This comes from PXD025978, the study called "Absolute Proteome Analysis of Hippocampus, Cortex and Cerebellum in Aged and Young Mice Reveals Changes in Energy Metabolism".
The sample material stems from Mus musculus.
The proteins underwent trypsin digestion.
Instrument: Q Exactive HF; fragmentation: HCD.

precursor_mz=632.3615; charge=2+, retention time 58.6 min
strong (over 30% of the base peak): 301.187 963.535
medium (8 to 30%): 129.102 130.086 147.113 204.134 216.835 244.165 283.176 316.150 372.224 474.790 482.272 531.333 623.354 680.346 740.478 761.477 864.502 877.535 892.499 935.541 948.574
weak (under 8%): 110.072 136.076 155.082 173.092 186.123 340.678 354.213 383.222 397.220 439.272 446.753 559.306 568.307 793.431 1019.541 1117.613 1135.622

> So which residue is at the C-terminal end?
K (lysine).

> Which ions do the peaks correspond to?
147.11 (y1); 204.13 (y2); 301.19 (y3); 372.22 (y4); 740.48 (y7); 877.54 (y8); 439.27 (y8^2); 948.57 (y9); 474.79 (y9^2); 531.33 (y10^2); 316.15 (b3); 680.35 (b6); 340.68 (b6^2); 793.43 (b7); 397.22 (b7^2); 892.50 (b8); 446.75 (b8^2); 963.54 (b9); 482.27 (b9^2); 1117.61 (b11); 559.31 (b11^2); 129.10 (y1-H2O); 130.09 (y1-NH3); 186.12 (y2-H2O); 283.18 (y3-H2O); 354.21 (y4-H2O); 864.50 (a8); 935.54 (a9); 623.35 (parent-H2O^2); 155.08 (int. PG); 110.07 (imm(H))

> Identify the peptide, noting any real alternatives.
SDIAHRIVAPGK
Probability: 0.99

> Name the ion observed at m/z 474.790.
m/z 474.790, ion y9^2, the last 9 residues (AHRIVAPGK), charge 2+.